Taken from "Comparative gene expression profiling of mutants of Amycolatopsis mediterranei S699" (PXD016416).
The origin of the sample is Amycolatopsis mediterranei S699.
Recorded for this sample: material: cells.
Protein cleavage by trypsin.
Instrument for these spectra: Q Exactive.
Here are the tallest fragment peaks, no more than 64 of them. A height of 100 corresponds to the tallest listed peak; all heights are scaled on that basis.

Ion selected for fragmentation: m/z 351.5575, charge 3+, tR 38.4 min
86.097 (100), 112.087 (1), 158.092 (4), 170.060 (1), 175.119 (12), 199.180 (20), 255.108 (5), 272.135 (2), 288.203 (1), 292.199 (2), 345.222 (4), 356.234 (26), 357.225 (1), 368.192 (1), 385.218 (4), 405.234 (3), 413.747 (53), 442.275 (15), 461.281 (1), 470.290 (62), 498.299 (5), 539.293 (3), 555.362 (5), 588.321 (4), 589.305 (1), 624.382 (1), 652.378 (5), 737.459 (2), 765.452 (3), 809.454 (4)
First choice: LIDRLPGLR
ID confidence: 99%
PTMs: none; Formula: C47H85N15O12; Precursor mass error: +0.4 ppm; Share of listed intensity explained: 93%; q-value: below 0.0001; Protein's organism: Amycolatopsis mediterranei; Observed mass: 1051.651 Da; Order not fixed by the main ion series: none
Fragment ions:
  86.097 Imm-L/I
  112.087 Imm-R-NH3
  158.092 y1-NH3
  175.119 y1
  199.180 a2
  272.135 internal DR
  288.203 y2
  345.222 y3
  356.234 y6++
  385.218 internal IDR
  405.234 y7-NH3++
  413.747 y7++
  442.275 y4
  461.281 y8-H2O++
  470.290 y8++
  498.299 b4
  555.362 y5
  737.459 a7
  765.452 b7
  809.454 y7-NH3